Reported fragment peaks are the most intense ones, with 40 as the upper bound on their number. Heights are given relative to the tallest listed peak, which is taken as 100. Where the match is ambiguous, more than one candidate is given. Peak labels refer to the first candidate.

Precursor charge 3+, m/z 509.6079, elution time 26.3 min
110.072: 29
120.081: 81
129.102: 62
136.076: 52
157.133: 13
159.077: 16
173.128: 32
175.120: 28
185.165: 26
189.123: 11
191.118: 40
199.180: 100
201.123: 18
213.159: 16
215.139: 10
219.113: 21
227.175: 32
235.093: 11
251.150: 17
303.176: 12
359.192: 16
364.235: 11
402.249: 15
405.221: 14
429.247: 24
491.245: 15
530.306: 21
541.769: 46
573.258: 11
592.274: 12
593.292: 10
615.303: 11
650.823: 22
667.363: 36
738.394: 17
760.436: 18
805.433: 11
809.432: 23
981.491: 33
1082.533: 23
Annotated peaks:
* 199.180 = a2
* 120.081 = imm. F
* 541.769 = y10++
* 191.118 = int AF-CO
* 667.363 = y5
* 981.491 = y9
* 227.175 = b2
* 110.072 = imm. H
* 175.120 = y1
* 1082.533 = y10
* 809.432 = y7
* 650.823 = y12++
* 530.306 = y4
* 219.113 = int AF
* 738.394 = y6
* 159.077 = int TG
* 402.249 = y3
* 491.245 = y9++
* 405.221 = y7++
* 303.176 = y2
* 615.303 = y11++
Possible identities:
- IIAFTGDAAHQVQR, 99%
PTMs: none
Monoisotopic mass: 1525.8001 Da
Matched intensity: 63%
Bonds covered: 11 of 13
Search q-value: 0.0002
Measured neutral mass: 1525.802 Da

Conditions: The protein sample was treated with trypsin for digestion. Spectra were recorded on Q Exactive using HCD fragmentation.